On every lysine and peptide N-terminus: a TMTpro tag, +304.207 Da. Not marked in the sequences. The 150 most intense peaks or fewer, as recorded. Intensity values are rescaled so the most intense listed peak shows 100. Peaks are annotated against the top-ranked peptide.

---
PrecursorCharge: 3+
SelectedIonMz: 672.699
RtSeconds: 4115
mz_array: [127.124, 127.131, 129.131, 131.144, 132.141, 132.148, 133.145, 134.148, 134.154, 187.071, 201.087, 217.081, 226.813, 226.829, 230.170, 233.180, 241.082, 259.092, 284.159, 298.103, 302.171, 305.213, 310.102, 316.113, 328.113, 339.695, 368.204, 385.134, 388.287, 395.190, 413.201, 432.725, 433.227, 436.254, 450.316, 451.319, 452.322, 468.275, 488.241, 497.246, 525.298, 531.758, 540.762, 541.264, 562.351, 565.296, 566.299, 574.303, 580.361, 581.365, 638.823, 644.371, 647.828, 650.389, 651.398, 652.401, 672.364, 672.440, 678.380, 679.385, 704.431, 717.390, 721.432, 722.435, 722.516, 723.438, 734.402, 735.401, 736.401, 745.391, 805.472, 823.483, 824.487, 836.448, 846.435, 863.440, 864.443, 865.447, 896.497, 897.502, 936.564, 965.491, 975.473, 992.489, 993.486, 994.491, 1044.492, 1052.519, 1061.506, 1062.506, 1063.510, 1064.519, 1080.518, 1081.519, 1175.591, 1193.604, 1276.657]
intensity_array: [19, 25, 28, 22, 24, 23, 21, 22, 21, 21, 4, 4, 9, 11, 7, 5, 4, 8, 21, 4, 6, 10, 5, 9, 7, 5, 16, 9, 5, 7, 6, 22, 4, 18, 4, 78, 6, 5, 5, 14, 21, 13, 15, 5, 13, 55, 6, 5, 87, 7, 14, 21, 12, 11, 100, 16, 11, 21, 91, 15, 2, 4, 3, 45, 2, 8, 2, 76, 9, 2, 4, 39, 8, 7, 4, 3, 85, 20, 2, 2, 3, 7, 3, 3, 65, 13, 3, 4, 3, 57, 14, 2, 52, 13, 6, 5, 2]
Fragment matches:
451.319 y1
580.361 y2
651.398 y3
722.435 y4
823.483 y5
936.564 y6
436.254 b1
565.296 b2
678.380 b3
735.401 b4
864.443 b5
993.486 b6
1080.518 b7
1193.604 b8
562.351 y2-H2O
704.431 y4-H2O
805.472 y5-H2O
717.390 b4-H2O
846.435 b5-H2O
975.473 b6-H2O
1062.506 b7-H2O
1175.591 b8-H2O
650.389 a3
836.448 a5
965.491 a6
1052.519 a7
187.071 int(GE)
201.087 int(AE)
217.081 int(ES)
241.082 int(EE-H2O)
259.092 int(EE)
284.159 int(SLT-H2O)
298.103 int(GEE-H2O)
302.171 int(SLT)
316.113 int(GEE)
305.213 whole tag
127.124 reporter
127.131 reporter
129.131 reporter
131.144 reporter
132.141 reporter
132.148 reporter
133.145 reporter
134.148 reporter
134.154 reporter
452.322 y1 isotope
566.299 b2 isotope
581.365 y2 isotope
652.401 y3 isotope
679.385 b3 isotope
723.438 y4 isotope
736.401 b4 isotope
824.487 y5 isotope
865.447 b5 isotope
994.491 b6 isotope
1063.510 b7-H2O isotope
1064.519 b7-H2O 2nd isotope
1081.519 b7 isotope
Top hit: MELGEESLTAAEK
Certainty: 99%
PTMs: only the fixed ones
Molecular formula: C74[13C]14H148N16[15N]4O30S
Backbone bonds with an ion: 12 of 12
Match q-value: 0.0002
Protein: Efflux transporter (nolG, Q6MIU0)
Protein's organism: Bdellovibrio bacteriovorus
Precursor neutral mass: 2015.075 Da

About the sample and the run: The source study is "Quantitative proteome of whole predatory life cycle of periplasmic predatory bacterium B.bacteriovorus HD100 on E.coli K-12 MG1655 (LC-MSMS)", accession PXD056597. The sample originates from Bdellovibrio bacteriovorus HD100. Sample details: strain: HD100 and K-12 MG1655; material: cell pellet; genotype: wild type; medium: Ca/HEPES buffer. Proteins were subjected to digestion with trypsin. Run on Orbitrap Fusion Lumos.